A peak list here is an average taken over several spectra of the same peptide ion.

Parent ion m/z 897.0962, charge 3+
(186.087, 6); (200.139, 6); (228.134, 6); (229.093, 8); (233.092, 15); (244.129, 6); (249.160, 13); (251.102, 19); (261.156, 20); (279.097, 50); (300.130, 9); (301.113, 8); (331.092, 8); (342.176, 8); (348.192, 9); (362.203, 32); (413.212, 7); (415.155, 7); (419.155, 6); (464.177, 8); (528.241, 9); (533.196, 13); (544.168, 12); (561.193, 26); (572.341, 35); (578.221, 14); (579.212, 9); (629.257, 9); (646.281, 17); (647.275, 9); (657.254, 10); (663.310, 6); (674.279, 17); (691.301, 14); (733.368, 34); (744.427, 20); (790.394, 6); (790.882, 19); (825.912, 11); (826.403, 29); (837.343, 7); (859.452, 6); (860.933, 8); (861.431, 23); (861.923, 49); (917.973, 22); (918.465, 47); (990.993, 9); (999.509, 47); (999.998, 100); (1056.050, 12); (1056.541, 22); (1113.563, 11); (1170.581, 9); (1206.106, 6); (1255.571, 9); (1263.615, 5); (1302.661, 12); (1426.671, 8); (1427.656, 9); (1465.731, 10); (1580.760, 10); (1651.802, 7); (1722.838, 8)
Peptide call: YDANNIYLAAN[Deamidated]YGETRN[Deamidated]ATPITNK (0.99)
Elemental formula: C117H177N31O42
Taxon: Escherichia coli
Residues whose order the peaks leave open: G13-R16, A18-T19, P20-I21, N23-K24
Assigned peaks: int. AN 186.09 | int. NI-CO 200.14 | int. NI 228.13 | int. NN 229.09 | y2-NH3 244.13 | a2 251.10 | y2 261.16 | b2 279.10 | int. ANN 300.13 | int. DAN 301.11 | int. NNI 342.18 | int. YLA 348.19 | y3 362.20 | int. ANNI 413.21 | int. DANN 415.16 | b4 464.18 | b5-NH3 561.19 | y5 572.34 | b5 578.22 | a6 663.31 | b6-NH3 674.28 | b6 691.30 | y13 2+ 733.37 | y7 744.43 | y14 2+ 790.88 | y15 2+ 826.40 | b7-NH3 837.34 | y8 859.45 | y16 2+ 861.92 | y17 2+ 918.47 | y18-H2O 2+ 990.99 | y18 2+ 1000.00 | y19 2+ 1056.54 | y20 2+ 1113.56 | y21 2+ 1170.58 | y22 2+ 1206.11 | y23 2+ 1263.62 | y12 1302.66 | y13 1465.73 | y14 1580.76 | y15 1651.80 | y16 1722.84

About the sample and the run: Material from Escherichia coli was analysed. Fragmented by HCD.